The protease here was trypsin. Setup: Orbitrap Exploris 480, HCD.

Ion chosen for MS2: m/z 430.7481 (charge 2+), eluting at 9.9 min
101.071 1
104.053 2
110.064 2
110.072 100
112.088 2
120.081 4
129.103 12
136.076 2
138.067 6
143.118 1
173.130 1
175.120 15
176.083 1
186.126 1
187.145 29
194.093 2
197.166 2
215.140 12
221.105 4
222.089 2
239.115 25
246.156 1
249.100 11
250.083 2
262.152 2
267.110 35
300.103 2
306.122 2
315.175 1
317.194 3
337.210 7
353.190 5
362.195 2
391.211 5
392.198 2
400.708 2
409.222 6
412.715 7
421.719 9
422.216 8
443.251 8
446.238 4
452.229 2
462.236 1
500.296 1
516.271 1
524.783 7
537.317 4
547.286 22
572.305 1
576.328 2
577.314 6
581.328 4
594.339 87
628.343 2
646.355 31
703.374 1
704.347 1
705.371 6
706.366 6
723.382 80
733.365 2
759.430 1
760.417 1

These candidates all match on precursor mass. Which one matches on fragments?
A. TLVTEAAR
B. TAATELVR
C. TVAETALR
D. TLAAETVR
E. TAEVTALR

(A)
Totals of matched b and y ions: 7 for A, 2 for B, 2 for C, 4 for D and 2 for E.

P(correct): 0.99
Interpreted peaks:
- 646.355: y6
- 187.145: a2
- 547.286: y5
- 175.120: y1
- 215.140: b2
- 446.238: y4
- 317.194: y3
- 112.088: Imm-R-NH3
- 628.343: y6-H2O
- 246.156: y2